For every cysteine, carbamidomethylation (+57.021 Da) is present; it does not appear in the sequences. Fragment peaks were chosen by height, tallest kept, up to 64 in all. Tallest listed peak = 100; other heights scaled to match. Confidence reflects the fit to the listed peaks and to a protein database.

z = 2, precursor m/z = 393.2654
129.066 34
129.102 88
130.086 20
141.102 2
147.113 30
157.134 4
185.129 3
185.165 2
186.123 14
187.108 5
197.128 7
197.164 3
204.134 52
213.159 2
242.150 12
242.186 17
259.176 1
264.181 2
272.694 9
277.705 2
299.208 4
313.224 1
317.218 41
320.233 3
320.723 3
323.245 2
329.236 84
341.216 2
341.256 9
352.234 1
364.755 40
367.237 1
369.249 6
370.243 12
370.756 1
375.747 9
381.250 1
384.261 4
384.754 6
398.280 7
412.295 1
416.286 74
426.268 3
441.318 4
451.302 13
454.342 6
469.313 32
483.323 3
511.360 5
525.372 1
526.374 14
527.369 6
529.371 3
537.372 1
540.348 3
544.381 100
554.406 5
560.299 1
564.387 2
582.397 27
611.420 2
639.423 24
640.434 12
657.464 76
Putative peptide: GALKVLGK (firm, 99%)
Calculated mass: 784.5171 Da; Mass error: -1.1 ppm; Intensity explained: 90%; Bonds covered: 7 of 7; Neutral mass: 784.516 Da
Matched peaks: y1 147.113 | y2 204.134 | y3 317.218 | y4 416.286 | y5 544.381 | y5²⁺ 272.694 | y6 657.464 | y6²⁺ 329.236 | y7²⁺ 364.755 | b2 129.066 | b3 242.150 | b4 370.243 | b5 469.313 | b6 582.397 | b7 639.423 | y1-H2O 129.102 | y1-NH3 130.086 | y2-H2O 186.123 | y2-NH3 187.108 | y3-H2O 299.208 | y5-NH3²⁺ 264.181 | y6-NH3 640.434 | y6-NH3²⁺ 320.723 | b4-H2O 352.234 | b5-H2O 451.302 | b6-H2O 564.387 | a5 441.318 | a7 611.420 | parent-H2O²⁺ 384.261 | parent-NH3²⁺ 384.754 | internal AL-CO 157.134 | internal AL 185.129 | internal VL-CO 185.165 | internal VL 213.159 | internal LK 242.186 | internal ALK 313.224 | internal LKV 341.256

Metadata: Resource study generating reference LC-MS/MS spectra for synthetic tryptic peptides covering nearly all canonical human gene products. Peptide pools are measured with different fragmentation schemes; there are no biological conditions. Method used for fragmentation: HCD. These are synthetic peptides, not a digest.